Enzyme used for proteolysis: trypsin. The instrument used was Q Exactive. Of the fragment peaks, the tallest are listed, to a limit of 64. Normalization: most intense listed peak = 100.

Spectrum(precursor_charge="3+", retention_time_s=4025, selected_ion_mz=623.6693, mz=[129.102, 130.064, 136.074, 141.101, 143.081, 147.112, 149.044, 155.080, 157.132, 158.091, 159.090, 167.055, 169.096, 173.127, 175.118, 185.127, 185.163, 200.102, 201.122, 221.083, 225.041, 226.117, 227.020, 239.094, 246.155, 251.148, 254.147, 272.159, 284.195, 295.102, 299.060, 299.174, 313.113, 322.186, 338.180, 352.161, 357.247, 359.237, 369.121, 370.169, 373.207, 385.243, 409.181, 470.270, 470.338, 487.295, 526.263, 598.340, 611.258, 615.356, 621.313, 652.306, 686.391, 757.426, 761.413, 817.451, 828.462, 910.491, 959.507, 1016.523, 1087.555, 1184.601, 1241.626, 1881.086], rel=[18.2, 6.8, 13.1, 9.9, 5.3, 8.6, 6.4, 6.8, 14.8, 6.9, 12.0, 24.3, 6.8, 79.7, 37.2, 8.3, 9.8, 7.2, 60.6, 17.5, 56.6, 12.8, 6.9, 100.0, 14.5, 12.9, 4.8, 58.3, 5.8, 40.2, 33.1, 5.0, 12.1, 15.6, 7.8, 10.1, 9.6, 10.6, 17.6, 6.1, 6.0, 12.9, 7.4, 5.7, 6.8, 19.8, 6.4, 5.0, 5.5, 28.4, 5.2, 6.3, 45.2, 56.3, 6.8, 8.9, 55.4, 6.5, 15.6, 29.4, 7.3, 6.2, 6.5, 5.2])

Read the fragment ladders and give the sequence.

With a charge of 3+, the precursor at m/z 623.6693 amounts to 1867.986 Da as a neutral molecule.

The y series is read from the C-terminus and starts from water plus a proton (19.018):
y1 175.118: +156.100 = R
y2 246.155: +71.037 = A
y3 359.237: +113.082 = L/I
y4 487.295: +128.058 = Q
y5 615.356: +128.061 = Q
y6 686.391: +71.035 = A
y7 757.426: +71.035 = A
y8 828.462: +71.036 = A
y9 959.507: +131.045 = M
y10 1016.523: +57.016 = G
y11 1087.555: +71.032 = A
y12 1184.601: +97.046 = P
y13 1241.626: +57.025 = G
MH+ - last y ion: 627.37 = a gap, left open

b ions: N-terminus first, starting mass one proton (1.007):
b2 201.122: +200.115 = tentatively L/I + S, or T + V, order unknown
b3 272.159: +71.037 = A
b4 385.243: +113.084 = L/I
b(n) 910.491: +525.248 = a gap, left open

Given the precursor mass, the b ion at 385.243 and the y ion at 1241.626 break bonds that are 243.13 apart: tentatively D + K, or R + S, order unknown

Result: [200.115 Da]AL[243.13 Da]GPAGMAAAQQLAR, incomplete where a mass is shown. Read L as L or I.

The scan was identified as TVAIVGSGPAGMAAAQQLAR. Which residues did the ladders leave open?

- TV: calculated 200.116, observed 200.115
- VGS: calculated 243.122, observed 243.13
The whole peptide comes to 1867.994 Da, against 1867.986 measured.

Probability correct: 0.99
Peak assignments: a2 = 173.127 | b2 = 201.122 | b3 = 272.159 | y7 = 757.426 | y8 = 828.462 | y6 = 686.391 | y1 = 175.118 | y10 = 1016.523 | y5 = 615.356 | y4 = 487.295 | y9 = 959.507 | AI-CO internal = 157.132 | y2 = 246.155 | b4 = 385.243 | GPA internal = 226.117 | y3 = 359.237 | PA-CO internal = 141.101 | a4 = 357.247 | AI internal = 185.127 | y11 = 1087.555 | AQ internal = 200.102 | y1-NH3 = 158.091 | GP internal = 155.080 | PA internal = 169.096 | y13 = 1241.626 | b11 = 910.491 | y12 = 1184.601 | VAI internal = 284.195 | y4-NH3 = 470.270 | AA internal = 143.081 | y13(2+) = 621.313 | b3-H2O = 254.147